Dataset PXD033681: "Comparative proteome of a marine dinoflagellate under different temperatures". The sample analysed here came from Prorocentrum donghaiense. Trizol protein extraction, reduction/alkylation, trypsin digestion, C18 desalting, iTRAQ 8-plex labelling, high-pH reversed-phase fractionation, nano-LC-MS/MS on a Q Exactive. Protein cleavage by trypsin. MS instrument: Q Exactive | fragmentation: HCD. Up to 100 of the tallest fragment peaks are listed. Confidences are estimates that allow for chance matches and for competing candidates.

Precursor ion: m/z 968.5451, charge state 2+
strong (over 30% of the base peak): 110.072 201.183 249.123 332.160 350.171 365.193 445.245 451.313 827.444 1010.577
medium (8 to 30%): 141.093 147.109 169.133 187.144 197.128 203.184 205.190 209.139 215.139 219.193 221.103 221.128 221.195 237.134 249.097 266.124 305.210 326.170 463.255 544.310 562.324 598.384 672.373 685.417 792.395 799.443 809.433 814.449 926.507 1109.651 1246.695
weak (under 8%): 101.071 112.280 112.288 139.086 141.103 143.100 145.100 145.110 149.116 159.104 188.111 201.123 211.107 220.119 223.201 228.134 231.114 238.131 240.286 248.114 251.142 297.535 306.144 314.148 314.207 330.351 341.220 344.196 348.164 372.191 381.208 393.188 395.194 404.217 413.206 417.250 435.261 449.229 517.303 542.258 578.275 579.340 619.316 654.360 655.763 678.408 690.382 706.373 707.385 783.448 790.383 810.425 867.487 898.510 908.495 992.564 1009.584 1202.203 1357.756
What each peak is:
451.313 → y1
598.384 → y2
685.417 → y3
814.449 → y4
1010.577 → y6
1109.651 → y7
1246.695 → y8
249.123 → b2
350.171 → b3
463.255 → b4
562.324 → b5
690.382 → b6
827.444 → b7
926.507 → b8
992.564 → y6-H2O
1357.756 → y9-NH3
231.114 → b2-H2O
332.160 → b3-H2O
445.245 → b4-H2O
544.310 → b5-H2O
672.373 → b6-H2O
809.433 → b7-H2O
810.425 → b7-NH3
908.495 → b8-H2O
221.128 → a2
435.261 → a4
799.443 → a7
898.510 → a8
169.133 → internal VP-CO
187.144 → internal TL-CO
197.128 → internal VP
209.139 → internal HV-CO
215.139 → internal TL
228.134 → internal VQ
237.134 → internal HV
238.131 → internal QH-CO
266.124 → internal QH
314.207 → internal TLV
326.170 → internal PVE
341.220 → internal LVQ
365.193 → internal VQH
101.071 → Imm-Q
110.072 → Imm-H
305.210 → intact tag
Rank 1: TFTLVQHVPVESFK(+304.21) (0.99)
Calculated mass: 1935.0773 Da | Share of listed intensity explained: 73% | Bond coverage: 11 of 13 | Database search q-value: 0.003